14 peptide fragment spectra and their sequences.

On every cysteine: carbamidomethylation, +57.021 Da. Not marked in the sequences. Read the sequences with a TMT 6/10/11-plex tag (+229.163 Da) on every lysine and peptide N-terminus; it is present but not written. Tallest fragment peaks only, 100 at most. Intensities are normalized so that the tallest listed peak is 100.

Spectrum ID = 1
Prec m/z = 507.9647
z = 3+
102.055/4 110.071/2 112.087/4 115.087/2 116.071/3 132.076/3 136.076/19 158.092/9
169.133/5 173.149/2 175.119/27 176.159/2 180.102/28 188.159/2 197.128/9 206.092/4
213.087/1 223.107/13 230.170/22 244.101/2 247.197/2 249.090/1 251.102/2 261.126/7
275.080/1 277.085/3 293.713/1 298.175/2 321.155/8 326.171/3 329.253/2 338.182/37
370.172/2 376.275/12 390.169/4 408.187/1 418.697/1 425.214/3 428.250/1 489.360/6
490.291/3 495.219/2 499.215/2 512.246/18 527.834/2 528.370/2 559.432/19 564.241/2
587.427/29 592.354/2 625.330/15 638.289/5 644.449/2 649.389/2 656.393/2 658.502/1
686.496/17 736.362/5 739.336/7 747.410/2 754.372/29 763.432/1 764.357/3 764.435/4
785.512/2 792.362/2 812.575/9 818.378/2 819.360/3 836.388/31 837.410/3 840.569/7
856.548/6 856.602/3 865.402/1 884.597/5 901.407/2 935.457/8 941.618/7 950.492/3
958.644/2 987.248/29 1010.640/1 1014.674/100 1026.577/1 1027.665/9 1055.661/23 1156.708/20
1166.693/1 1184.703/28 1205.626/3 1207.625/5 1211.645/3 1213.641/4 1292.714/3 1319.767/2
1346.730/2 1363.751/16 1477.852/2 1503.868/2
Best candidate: KVPTGNEYR
Estimated probability: 99%
Theoretical neutral mass: 1520.8717 Da | Matched intensity: 45% | Species: Staphylococcus aureus
Peak labels: 338.18: y2, 836.39: y7, 587.43: b1, 1184.70: b7, 175.12: y1, 1055.66: b6, 230.17: tag ion, 1156.71: a7, 559.43: a1, 136.08: imm. Y, 686.50: b2, 158.09: y1-NH3, 1027.67: a6, 321.16: y2-NH3, 935.46: y8, 941.62: b5, 739.34: y6, 638.29: y5, 884.60: b4, 102.06: imm. E, 112.09: imm. R-NH3, 819.36: y7-NH3, 856.60: a4, 499.22: PTGNE internal, 818.38: y7-H2O, 370.17: y6²⁺, 564.24: y4-NH3, 298.18: VPT internal, 1166.69: b7-H2O, 658.50: a2, 418.70: y7²⁺

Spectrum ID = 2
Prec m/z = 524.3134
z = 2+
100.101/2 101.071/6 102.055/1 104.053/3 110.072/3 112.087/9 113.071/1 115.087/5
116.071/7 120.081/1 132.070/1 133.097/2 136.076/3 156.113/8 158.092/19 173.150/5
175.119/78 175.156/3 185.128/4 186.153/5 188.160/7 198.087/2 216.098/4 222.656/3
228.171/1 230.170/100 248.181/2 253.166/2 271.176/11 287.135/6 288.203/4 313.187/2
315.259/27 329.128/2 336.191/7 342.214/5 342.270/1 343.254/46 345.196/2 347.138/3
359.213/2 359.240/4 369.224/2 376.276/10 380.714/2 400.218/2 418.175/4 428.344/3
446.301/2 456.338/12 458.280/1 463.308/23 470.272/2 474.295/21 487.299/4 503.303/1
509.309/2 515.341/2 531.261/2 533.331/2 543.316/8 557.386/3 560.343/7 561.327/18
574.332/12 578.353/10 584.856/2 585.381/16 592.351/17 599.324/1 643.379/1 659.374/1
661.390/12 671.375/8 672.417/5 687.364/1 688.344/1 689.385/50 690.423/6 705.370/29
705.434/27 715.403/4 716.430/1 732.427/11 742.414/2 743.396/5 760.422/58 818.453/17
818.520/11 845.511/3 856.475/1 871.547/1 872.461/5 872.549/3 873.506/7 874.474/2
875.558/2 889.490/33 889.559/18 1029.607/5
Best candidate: LMSQALR
Estimated probability: 99%
Theoretical neutral mass: 1046.6109 Da | Matched intensity: 64%
Peak labels: 230.17: tag ion, 175.12: y1, 760.42: b5, 689.39: b4, 343.25: b1, 705.37: y6, 315.26: a1, 474.30: b2, 158.09: y1-NH3, 561.33: b3, 661.39: a4, 574.33: y5, 732.43: a5, 271.18: y2-NH3, 112.09: imm. R-NH3, 543.32: b3-H2O, 671.38: b4-H2O, 873.51: b6, 101.07: imm. Q, 287.14: SQA internal, 342.21: y3-NH3, 743.40: b5-NH3, 185.13: AL internal, 418.18: MSQA internal, 288.20: y2, 216.10: SQ internal, 359.24: y3, 487.30: y4, 845.51: a6, 347.14: MSQ internal, 104.05: imm. M, 446.30: a2, 198.09: SQ-H2O internal, 470.27: y4-NH3, 533.33: a3, 742.41: b5-H2O, 329.13: MSQ-H2O internal, 400.22: SQAL internal, 313.19: QAL internal, 688.34: y6-NH3, 687.36: y6-H2O, 856.48: b6-NH3

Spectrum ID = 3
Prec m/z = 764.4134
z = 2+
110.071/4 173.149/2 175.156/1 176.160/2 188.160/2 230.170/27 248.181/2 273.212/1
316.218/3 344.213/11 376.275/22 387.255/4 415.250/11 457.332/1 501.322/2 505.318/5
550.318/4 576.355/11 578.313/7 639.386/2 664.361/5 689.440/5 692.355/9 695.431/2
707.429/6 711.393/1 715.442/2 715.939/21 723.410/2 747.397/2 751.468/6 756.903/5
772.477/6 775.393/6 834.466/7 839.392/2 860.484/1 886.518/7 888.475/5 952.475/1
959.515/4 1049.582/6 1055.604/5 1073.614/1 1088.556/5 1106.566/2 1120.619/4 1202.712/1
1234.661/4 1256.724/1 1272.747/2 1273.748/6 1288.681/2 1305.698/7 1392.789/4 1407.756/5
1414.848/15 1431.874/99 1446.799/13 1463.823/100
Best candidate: NAYNM(+15.99)IAEK
Estimated probability: 99%
Theoretical neutral mass: 1526.8169 Da | Matched intensity: 33%
Peak labels: 230.17: tag ion, 376.28: y1, 415.25: b2, 576.36: y3, 344.21: b1, 692.36: b4, 578.31: b3, 886.52: y6-CH4SO, 775.39: b5-CH4SO, 772.48: y5-CH4SO, 1049.58: y7-CH4SO, 888.48: b6-CH4SO, 505.32: y2, 689.44: y4, 1088.56: b8-CH4SO, 664.36: a4, 1120.62: y8-CH4SO, 387.26: a2, 550.32: a3, 959.52: b7-CH4SO, 316.22: a1, 839.39: b5, 952.48: b6

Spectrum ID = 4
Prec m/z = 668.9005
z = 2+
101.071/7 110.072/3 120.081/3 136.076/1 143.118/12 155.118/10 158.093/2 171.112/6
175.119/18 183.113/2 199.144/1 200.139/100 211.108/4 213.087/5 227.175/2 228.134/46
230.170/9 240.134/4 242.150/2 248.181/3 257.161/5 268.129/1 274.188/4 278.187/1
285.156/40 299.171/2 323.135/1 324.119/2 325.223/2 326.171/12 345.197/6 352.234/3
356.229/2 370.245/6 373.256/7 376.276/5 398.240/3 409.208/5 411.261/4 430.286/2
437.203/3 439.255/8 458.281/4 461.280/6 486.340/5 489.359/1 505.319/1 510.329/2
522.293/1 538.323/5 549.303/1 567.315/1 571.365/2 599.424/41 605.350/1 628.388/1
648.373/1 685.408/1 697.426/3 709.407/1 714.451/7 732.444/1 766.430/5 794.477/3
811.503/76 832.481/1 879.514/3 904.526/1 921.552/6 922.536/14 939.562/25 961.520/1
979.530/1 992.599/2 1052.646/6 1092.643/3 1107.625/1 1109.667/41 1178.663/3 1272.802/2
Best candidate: DILGGFEK
Estimated probability: 90%
Theoretical neutral mass: 1335.7804 Da | Matched intensity: 8%
Peak labels: 230.17: tag ion, 345.20: b1, 766.43: y5, 376.28: y1, 458.28: b2, 120.08: imm. F, 879.51: y6, 571.37: b3, 992.60: y7, 430.29: a2, 505.32: y2, 832.48: b6, 685.41: b5, 709.41: y4, 961.52: b7, 628.39: b4

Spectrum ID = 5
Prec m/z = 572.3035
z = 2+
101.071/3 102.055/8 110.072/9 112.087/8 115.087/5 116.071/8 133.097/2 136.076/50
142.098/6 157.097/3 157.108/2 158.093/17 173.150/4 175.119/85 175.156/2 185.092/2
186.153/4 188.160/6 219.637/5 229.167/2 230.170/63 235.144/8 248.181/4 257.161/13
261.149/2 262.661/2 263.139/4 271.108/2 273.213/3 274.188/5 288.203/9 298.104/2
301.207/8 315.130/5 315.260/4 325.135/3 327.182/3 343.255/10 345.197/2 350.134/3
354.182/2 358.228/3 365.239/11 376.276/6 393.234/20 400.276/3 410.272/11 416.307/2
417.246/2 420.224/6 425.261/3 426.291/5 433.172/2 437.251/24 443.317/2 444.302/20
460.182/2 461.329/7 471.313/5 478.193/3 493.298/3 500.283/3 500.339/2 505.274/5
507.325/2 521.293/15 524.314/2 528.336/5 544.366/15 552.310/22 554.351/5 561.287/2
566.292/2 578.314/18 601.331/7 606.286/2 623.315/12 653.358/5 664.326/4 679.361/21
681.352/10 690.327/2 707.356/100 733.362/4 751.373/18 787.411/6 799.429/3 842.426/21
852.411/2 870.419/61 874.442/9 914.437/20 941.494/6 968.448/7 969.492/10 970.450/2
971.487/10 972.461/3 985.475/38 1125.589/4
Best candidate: YQGEYVR
Estimated probability: 99%
Theoretical neutral mass: 1142.5923 Da | Matched intensity: 63% | Species: Staphylococcus aureus
Peak labels: 707.36: b4, 175.12: y1, 230.17: tag ion, 870.42: b5, 136.08: imm. Y, 437.25: y3, 679.36: a4, 842.43: a5, 393.23: b1, 751.37: y6, 578.31: b3, 158.09: y1-NH3, 521.29: b2, 257.16: y2-NH3, 623.32: y5, 365.24: a1, 969.49: b6, 102.06: imm. E, 235.14: YV-CO internal, 112.09: imm. R-NH3, 420.22: y3-NH3, 941.49: a6, 315.13: QGE internal, 274.19: y2, 263.14: YV internal, 733.36: y6-H2O, 493.30: a2, 478.19: QGEY internal, 350.13: GEY internal, 101.07: imm. Q, 566.29: y4, 852.41: b5-H2O, 561.29: b3-NH3, 157.11: y1-H2O, 606.29: y5-NH3, 690.33: b4-NH3

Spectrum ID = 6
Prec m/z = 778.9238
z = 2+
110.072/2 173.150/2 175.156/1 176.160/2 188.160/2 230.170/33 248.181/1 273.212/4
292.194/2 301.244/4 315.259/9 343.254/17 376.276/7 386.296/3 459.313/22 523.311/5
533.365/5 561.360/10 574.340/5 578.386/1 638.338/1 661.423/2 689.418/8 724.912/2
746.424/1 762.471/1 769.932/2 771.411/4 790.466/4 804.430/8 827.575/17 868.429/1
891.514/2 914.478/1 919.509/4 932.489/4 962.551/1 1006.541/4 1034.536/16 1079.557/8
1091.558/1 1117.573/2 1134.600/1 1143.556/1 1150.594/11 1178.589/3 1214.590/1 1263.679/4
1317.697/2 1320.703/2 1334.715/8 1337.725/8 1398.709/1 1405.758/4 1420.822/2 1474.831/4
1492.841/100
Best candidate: LAFQTEDM(+15.99)K
Estimated probability: 99%
Theoretical neutral mass: 1555.8322 Da | Matched intensity: 51%
Peak labels: 230.17: tag ion, 459.31: y2-CH4SO, 343.25: b1, 1034.54: b7, 1150.59: y8-CH4SO, 561.36: b3, 315.26: a1, 689.42: b4, 804.43: y5-CH4SO, 1079.56: y7-CH4SO, 376.28: y1, 574.34: y3-CH4SO, 533.37: a3, 523.31: y2, 1006.54: a7, 790.47: b5, 932.49: y6-CH4SO, 919.51: b6, 386.30: a2, 661.42: a4, 891.51: a6, 1117.57: b8-CH4SO, 1214.59: y8, 762.47: a5, 1143.56: y7, 868.43: y5, 638.34: y3

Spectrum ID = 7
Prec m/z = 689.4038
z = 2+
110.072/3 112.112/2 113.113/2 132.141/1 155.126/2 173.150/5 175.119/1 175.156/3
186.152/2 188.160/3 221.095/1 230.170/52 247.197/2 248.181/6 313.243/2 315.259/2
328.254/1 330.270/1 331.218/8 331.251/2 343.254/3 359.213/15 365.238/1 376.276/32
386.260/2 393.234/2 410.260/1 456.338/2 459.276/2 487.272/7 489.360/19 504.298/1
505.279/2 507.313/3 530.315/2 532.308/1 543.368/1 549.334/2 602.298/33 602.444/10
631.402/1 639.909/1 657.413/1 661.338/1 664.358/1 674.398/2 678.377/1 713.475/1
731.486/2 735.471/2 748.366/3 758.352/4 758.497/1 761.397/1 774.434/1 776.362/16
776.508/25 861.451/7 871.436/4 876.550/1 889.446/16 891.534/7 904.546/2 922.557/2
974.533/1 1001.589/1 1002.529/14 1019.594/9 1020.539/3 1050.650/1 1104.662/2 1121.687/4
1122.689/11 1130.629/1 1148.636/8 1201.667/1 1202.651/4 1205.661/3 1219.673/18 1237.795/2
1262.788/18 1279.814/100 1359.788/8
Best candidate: EQDSSILK
Estimated probability: 99%
Theoretical neutral mass: 1376.7917 Da | Matched intensity: 51%
Peak labels: 230.17: tag ion, 602.30: b3, 376.28: y1, 776.51: y5, 489.36: y2, 776.36: b5, 889.45: b6, 359.21: b1, 1002.53: b7, 602.44: y3, 1019.59: y7, 331.22: a1, 487.27: b2, 891.53: y6, 861.45: a6, 871.44: b6-H2O, 758.35: b5-H2O, 748.37: a5, 459.28: a2, 974.53: a7, 758.50: y5-H2O, 1001.59: y7-H2O

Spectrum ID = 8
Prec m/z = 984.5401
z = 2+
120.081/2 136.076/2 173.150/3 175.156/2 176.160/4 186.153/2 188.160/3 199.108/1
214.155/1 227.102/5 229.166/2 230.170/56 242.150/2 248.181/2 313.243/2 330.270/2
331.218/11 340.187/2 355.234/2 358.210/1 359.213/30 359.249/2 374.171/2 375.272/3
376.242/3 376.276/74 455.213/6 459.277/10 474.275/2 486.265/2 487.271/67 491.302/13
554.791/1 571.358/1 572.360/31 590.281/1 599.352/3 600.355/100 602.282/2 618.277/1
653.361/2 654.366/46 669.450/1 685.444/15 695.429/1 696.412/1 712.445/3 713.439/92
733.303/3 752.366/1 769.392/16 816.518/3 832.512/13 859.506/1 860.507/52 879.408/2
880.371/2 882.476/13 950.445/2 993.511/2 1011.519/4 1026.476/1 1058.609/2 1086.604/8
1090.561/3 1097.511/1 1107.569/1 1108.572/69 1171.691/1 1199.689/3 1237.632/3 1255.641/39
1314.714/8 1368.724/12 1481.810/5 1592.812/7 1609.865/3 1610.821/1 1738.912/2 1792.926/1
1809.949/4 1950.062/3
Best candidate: EQLIFPEIDYDK
Estimated probability: 99%
Theoretical neutral mass: 1967.0657 Da | Matched intensity: 93% | Species: Staphylococcus aureus
Peak labels: 600.36: b3, 713.44: b4, 376.28: y1, 1108.57: y7, 487.27: b2, 230.17: tag ion, 860.51: b5, 654.37: y3, 1255.64: y8, 572.36: a3, 359.21: b1, 769.39: y4, 685.44: a4, 882.48: y5, 832.51: a5, 491.30: y2, 1368.72: y9, 331.22: a1, 459.28: a2, 1086.60: b7, 1314.71: b9, 1592.81: b11, 455.21: PEID internal, 1481.81: y10, 227.10: PE internal, 1011.52: y6, 733.30: PEIDYD internal, 1237.63: y8-H2O, 1609.87: y11, 1199.69: b8, 1090.56: y7-H2O, 374.17: FPE internal, 340.19: PEI internal, 242.15: QL internal, 120.08: imm. F, 355.23: QLI internal, 136.08: imm. Y, 1058.61: a7, 993.51: y6-H2O, 474.28: y2-NH3, 359.25: y1-NH3, 752.37: y4-NH3, 214.16: QL-CO internal, 696.41: b4-NH3, 618.28: PEIDY internal, 199.11: PE-CO internal, 1171.69: a8, 358.21: IFP internal, 695.43: b4-H2O, 554.79: y7²⁺

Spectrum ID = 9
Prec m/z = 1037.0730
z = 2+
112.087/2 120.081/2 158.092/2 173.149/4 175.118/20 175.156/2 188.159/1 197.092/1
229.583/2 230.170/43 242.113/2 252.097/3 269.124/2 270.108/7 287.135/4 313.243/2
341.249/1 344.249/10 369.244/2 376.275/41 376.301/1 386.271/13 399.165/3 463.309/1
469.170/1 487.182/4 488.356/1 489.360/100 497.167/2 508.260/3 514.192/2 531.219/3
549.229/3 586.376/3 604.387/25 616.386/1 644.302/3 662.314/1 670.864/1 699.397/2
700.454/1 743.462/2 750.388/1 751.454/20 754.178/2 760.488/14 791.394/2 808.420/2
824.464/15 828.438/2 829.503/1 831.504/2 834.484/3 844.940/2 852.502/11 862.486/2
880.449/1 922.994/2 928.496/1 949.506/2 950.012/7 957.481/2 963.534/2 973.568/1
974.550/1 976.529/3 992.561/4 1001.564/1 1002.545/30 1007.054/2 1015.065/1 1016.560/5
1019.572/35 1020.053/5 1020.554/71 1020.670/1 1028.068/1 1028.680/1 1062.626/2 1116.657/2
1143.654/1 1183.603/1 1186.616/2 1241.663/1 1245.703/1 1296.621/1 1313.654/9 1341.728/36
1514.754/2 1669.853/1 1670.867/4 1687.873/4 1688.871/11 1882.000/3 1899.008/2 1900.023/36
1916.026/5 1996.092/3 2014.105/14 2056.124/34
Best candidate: RPSEEELQDLKDR
Estimated probability: 90%
Theoretical neutral mass: 2072.1268 Da | Matched intensity: 17% | Species: Staphylococcus aureus
Peak labels: 230.17: tag ion, 175.12: y1, 760.49: y4, 386.27: b1, 1313.65: b9, 950.01: b12²⁺, 1687.87: y12, 1882.00: b12-NH3, 957.48: b6, 1899.01: b12, 112.09: imm. R-NH3, 743.46: y4-NH3, 158.09: y1-NH3, 1116.66: y7, 828.44: b5, 699.40: b4, 1296.62: b9-NH3, 1245.70: y8, 1028.07: precursor-H2O²⁺, 1669.85: y12-H2O

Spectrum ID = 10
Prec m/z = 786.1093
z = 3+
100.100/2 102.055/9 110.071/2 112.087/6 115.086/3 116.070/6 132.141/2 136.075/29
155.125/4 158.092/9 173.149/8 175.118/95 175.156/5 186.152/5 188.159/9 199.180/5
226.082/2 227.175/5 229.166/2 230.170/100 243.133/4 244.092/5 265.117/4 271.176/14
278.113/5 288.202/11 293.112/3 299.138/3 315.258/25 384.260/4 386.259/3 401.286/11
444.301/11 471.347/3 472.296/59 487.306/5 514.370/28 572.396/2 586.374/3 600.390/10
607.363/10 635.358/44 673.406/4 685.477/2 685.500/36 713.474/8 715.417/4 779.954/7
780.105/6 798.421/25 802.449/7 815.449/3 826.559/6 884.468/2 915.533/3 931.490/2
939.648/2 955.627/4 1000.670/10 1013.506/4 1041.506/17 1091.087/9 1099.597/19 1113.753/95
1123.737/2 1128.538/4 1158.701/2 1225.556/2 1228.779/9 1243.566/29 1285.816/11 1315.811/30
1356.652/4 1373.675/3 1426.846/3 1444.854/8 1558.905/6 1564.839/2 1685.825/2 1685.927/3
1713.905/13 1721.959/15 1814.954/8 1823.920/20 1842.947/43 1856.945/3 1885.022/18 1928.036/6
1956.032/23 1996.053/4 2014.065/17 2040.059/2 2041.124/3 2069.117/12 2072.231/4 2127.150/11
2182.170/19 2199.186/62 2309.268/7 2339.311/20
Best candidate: LEYYNESDLKEIIIR
Estimated probability: 99%
Theoretical neutral mass: 2355.3092 Da | Matched intensity: 75% | Species: Staphylococcus aureus
Peak labels: 230.17: tag ion, 175.12: y1, 1113.75: y7, 472.30: b2, 635.36: b3, 1842.95: b11, 1315.81: y9, 136.08: imm. Y, 1243.57: b8, 514.37: y4, 798.42: b4, 315.26: a1, 1956.03: b12, 1885.02: y13, 1041.51: b6, 2014.07: y14, 1721.96: y12, 271.18: y2-NH3, 1713.91: b10, 2069.12: b13, 444.30: a2, 401.29: y3, 288.20: y2, 600.39: LKE internal, 1000.67: y6, 607.36: a3, 158.09: y1-NH3, 102.06: imm. E, 1228.78: y8, 1814.95: a11, 1444.85: y10, 713.47: LKEI internal, 779.95: y11²⁺, 780.11: precursor-H2O³⁺, 1928.04: a12, 112.09: imm. R-NH3, 1558.91: y11, 199.18: II-CO internal, 487.31: KE internal, 227.18: II internal, 244.09: NE internal, 278.11: YN internal, 1128.54: b7, 384.26: y3-NH3, 1013.51: a6, 243.13: EI internal, 265.12: EY-CO internal, 1996.05: y14-H2O, 1356.65: b9, 715.42: DLKE internal, 673.41: SDLK internal, 293.11: EY internal, 586.37: DLK internal, 471.35: LK internal, 2041.12: a13, 1426.85: y10-H2O, 1225.56: b8-H2O, 226.08: NE-H2O internal

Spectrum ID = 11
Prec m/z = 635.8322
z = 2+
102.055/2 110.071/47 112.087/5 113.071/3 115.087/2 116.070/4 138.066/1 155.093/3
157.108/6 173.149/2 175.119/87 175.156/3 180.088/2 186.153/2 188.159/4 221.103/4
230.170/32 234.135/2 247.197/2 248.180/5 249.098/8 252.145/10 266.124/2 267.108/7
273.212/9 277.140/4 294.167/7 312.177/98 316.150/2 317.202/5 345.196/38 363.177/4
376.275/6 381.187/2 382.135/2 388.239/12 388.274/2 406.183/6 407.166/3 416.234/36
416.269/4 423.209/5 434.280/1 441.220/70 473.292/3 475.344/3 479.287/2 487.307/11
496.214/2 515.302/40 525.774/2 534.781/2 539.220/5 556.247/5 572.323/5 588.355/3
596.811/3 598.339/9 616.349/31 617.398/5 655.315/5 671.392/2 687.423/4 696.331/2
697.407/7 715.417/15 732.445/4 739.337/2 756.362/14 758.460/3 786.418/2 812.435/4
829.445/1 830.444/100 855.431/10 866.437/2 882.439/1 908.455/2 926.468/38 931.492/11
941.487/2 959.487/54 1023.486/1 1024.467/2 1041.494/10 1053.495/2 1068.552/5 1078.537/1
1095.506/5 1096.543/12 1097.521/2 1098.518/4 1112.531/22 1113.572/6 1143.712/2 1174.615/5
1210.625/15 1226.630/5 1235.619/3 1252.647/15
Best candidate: DAVTVDEHR
Estimated probability: 99%
Theoretical neutral mass: 1269.6516 Da | Matched intensity: 79%
Peak labels: 830.44: b6, 312.18: y2, 175.12: y1, 441.22: y3, 959.49: b7, 110.07: imm. H, 515.30: b3, 345.20: b1, 926.47: y8, 416.23: b2, 230.17: tag ion, 616.35: b4, 715.42: b5, 756.36: y6, 1096.54: b8, 388.24: a2, 931.49: a7, 487.31: a3, 855.43: y7, 598.34: b4-H2O, 249.10: EH-H2O internal, 267.11: EH internal, 697.41: b5-H2O, 294.17: y2-H2O, 157.11: y1-H2O, 112.09: imm. R-NH3, 423.21: y3-H2O, 317.20: a1, 539.22: y4-NH3, 556.25: y4, 655.32: y5, 1068.55: a8, 687.42: a5, 812.44: b6-H2O, 588.36: a4, 102.06: imm. E, 739.34: y6-NH3, 908.46: y8-H2O, 316.15: TVD internal, 382.14: DEH internal, 1078.54: b8-H2O

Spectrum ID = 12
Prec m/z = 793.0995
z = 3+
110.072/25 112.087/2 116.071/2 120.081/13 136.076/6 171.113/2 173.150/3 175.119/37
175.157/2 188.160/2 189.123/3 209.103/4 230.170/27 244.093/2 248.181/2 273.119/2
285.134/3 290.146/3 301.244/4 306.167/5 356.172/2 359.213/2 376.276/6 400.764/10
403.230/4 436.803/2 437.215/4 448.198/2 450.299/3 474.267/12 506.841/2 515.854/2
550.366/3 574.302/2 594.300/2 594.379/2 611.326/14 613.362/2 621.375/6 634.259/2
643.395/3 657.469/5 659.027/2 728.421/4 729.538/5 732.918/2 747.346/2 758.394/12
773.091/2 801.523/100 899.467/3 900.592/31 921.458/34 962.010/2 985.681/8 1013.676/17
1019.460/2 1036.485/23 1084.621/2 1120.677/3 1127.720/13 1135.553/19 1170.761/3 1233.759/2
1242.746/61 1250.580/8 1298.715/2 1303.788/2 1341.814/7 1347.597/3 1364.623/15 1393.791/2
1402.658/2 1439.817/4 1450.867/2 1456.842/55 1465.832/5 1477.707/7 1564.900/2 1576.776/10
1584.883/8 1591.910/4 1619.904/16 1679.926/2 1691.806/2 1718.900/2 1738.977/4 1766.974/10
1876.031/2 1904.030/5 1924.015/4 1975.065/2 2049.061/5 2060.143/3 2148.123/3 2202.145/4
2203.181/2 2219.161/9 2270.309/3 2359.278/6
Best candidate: VKDVINDVDYFHALDR
Estimated probability: 99%
Theoretical neutral mass: 2376.2843 Da | Matched intensity: 80%
Peak labels: 801.52: b3, 1242.75: b7, 1456.84: b9, 175.12: y1, 921.46: y7, 900.59: b4, 230.17: tag ion, 110.07: imm. H, 1036.49: y8, 1135.55: y9, 1013.68: b5, 1619.90: b10, 1364.62: y11, 611.33: y5, 1127.72: b6, 120.08: imm. F, 758.39: y6, 474.27: y4, 1576.78: y13, 1766.97: b11, 985.68: a5, 1250.58: y10, 1341.81: b8, 1477.71: y12, 136.08: imm. Y, 306.17: y5²⁺, 1904.03: b12, 2049.06: y15, 1439.82: b9-NH3, 1591.91: a10, 403.23: y3, 301.24: a1, 437.22: HALD internal, 209.10: HA internal, 1738.98: a11, 290.15: y2, 285.13: FH internal, 1347.60: y11-NH3, 1691.81: y14, 112.09: imm. R-NH3, 273.12: y2-NH3, 1975.07: b13, 594.30: y5-NH3, 448.20: YFH internal, 613.36: b7-NH3²⁺, 1019.46: y8-NH3, 1876.03: a12, 2203.18: b15, 356.17: FHA internal

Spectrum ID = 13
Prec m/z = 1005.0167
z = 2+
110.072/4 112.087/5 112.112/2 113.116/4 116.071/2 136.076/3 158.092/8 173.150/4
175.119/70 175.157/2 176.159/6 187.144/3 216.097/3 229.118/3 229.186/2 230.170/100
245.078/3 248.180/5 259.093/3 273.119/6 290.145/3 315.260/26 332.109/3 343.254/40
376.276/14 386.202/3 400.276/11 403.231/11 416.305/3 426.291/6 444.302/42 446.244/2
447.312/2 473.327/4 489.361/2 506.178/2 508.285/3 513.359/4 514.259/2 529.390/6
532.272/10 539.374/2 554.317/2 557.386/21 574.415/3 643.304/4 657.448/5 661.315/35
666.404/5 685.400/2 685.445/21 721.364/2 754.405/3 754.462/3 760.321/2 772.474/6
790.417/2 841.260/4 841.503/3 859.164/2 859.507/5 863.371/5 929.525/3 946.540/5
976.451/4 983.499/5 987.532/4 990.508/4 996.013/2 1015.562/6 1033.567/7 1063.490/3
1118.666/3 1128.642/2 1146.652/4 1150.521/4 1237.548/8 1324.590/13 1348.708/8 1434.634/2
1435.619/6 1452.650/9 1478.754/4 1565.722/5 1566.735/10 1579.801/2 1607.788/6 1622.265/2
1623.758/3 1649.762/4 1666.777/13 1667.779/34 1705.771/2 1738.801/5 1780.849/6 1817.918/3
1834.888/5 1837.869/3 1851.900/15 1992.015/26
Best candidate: ITIQSSSSLSDEEIDR
Estimated probability: 99%
Theoretical neutral mass: 2008.0163 Da | Matched intensity: 70%
Peak labels: 230.17: tag ion, 175.12: y1, 444.30: b2, 343.25: b1, 661.32: y5, 315.26: a1, 557.39: b3, 685.45: b4, 1324.59: y12, 1666.78: y15, 403.23: y3, 532.27: y4, 1452.65: y13, 158.09: y1-NH3, 1237.55: y11, 1348.71: b11, 1033.57: b8, 426.29: b2-H2O, 273.12: y2-NH3, 1015.56: b8-H2O, 772.47: b5, 1435.62: y13-NH3, 529.39: a3, 859.51: b6, 1834.89: b15, 657.45: a4, 946.54: b7, 863.37: y7, 1565.72: y14, 112.09: imm. R-NH3, 643.30: y5-H2O, 1150.52: y10, 976.45: y8, 1146.65: b9, 1649.76: y15-NH3, 416.31: a2, 259.09: EE internal, 386.20: y3-NH3, 754.46: b5-H2O, 929.53: b7-NH3, 245.08: DE internal, 332.11: SDE internal, 1118.67: a9, 290.15: y2, 1063.49: y9, 841.50: b6-H2O, 229.12: ID internal, 216.10: QS internal, 1128.64: b9-H2O, 539.37: b3-H2O, 514.26: y4-H2O, 1434.63: y13-H2O, 996.01: precursor-H2O²⁺

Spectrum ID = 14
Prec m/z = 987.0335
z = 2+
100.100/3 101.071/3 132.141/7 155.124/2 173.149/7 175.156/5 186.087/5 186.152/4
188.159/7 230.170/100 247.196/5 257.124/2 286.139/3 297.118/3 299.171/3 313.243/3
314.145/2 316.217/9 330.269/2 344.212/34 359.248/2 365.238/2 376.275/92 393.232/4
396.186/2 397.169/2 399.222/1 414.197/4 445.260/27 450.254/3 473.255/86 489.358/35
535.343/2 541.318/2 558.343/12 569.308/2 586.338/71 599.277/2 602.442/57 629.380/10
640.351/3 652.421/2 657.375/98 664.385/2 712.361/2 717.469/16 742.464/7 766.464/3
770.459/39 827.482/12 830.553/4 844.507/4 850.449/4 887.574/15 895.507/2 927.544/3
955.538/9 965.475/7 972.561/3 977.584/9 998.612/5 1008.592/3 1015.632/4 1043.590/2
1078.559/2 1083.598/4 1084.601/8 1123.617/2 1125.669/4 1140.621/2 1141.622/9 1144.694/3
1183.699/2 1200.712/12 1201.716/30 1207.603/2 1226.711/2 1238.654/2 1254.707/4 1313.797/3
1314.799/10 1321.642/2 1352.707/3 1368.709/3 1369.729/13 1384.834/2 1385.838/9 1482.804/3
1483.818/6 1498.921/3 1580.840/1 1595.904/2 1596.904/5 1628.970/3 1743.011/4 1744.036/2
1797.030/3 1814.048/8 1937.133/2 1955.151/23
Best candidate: YGLTADDIENYLK
Estimated probability: 99%
Theoretical neutral mass: 1972.0559 Da | Matched intensity: 25%
Peak labels: 230.17: tag ion, 376.28: y1, 489.36: y2, 965.48: b7, 850.45: b6, 393.23: b1, 450.25: b2, 766.46: y4, 1008.59: y6, 1123.62: y7, 535.34: a3, 664.39: b4, 1321.64: b10, 1207.60: b9, 359.25: y1-NH3, 365.24: a1, 895.51: y5, 652.42: y3, 1238.65: y8, 1078.56: b8, 1580.84: y12

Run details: The sample originates from Staphylococcus aureus. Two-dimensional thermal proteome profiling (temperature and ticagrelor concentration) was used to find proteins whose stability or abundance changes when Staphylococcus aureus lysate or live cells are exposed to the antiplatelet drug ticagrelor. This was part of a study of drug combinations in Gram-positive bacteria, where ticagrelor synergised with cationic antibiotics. The digesting enzyme was trypsin. Recorded on Q Exactive.